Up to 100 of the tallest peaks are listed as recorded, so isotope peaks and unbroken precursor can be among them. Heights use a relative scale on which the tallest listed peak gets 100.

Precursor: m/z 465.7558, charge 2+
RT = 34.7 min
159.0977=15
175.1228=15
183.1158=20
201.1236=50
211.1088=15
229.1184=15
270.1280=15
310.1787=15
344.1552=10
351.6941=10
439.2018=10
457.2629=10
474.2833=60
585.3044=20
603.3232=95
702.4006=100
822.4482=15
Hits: {"EVVEWLR": "very high"}
PTMs: none | Elemental formula: C43H67N11O12 | Calculated monoisotopic mass: 929.4971 Da | Mass error: -0.0 ppm | Intensity explained: 80% | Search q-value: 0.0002 | Neutral mass: 929.497 Da
Assignments:
201.1236	a2
211.1088	b2-18
229.1184	b2
310.1787	b3-18
351.6941	y5(2+)
457.2629	y3-17
474.2833	y3
585.3044	y4-18
603.3232	y4
702.4006	y5

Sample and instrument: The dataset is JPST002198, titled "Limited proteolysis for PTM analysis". The peptides come from proteins digested with trypsin. Measured on TripleTOF 5600.